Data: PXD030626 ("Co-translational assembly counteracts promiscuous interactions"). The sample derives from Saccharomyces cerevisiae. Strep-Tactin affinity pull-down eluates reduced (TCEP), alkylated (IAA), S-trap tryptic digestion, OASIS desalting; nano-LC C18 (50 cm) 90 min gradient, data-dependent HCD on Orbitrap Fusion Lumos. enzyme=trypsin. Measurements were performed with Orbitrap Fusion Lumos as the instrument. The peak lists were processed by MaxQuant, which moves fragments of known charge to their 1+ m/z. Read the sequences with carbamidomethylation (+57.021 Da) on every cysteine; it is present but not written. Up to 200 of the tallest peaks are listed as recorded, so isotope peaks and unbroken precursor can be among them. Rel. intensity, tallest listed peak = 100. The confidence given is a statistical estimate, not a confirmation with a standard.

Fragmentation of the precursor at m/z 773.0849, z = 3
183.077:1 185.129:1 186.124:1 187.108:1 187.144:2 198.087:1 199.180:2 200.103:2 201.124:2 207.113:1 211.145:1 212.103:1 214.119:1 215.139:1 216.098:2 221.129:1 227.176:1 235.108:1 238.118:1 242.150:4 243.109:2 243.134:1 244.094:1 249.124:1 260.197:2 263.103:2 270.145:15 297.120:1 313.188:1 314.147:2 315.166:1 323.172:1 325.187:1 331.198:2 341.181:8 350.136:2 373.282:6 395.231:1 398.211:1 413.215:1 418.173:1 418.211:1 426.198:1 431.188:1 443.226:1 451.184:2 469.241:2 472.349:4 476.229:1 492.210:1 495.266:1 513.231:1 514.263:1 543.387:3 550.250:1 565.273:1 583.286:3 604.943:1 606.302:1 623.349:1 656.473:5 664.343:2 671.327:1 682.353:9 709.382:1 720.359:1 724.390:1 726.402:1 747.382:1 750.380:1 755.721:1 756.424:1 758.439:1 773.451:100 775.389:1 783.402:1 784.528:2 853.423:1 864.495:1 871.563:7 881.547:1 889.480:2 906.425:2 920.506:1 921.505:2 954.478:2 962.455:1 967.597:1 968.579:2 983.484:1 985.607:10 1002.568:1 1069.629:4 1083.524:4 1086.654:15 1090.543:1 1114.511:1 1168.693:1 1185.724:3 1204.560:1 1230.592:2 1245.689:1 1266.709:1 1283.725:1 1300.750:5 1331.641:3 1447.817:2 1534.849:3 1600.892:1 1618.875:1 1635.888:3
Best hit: (fo)-QLAQNVTSFDVTNSQLAVLLK (90%)
Mass error: +0.1 ppm | Cleavages seen: 18 of 20 | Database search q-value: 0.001 | Source protein: Nucleoporin NUP159 (NUP159, P40477) | Protein positions: 159-179 | Neutral mass: 2316.233 Da
Assignments:
int LA 185.129
int NV-CO 186.124
y3^2+ 187.144
int TN-H2O 198.087
int LL-CO 199.180
int AQ 200.103
int VT 201.124
int SF-CO 207.113
int NV 214.119
int TN 216.098
int LL 227.176
int SF 235.108
a2 242.150
int QN 243.109
y2 260.197
int FD 263.103
b2 270.145
a3 313.188
int AQN 314.147
int NVT 315.166
b3-H2O 323.172
b3 341.181
int SFD 350.136
y3 373.282
int AQNV 413.215
int TNSQ 431.188
int QNVT 443.226
int TSFD 451.184
b4 469.241
y4 472.349
y5 543.387
b5-H2O 565.273
b5 583.286
y6 656.473
b6-H2O 664.343
b6 682.353
b7 783.402
y7 784.528
y8 871.563
y9-H2O 967.597
y9-NH3 968.579
y9 985.607
y10-NH3 1069.629
y10 1086.654
b10-H2O 1114.511
y11-NH3 1168.693
y11 1185.724
y12-NH3 1283.725
y12 1300.750
y13 1447.817
y14 1534.849
y15-NH3 1618.875
y15 1635.888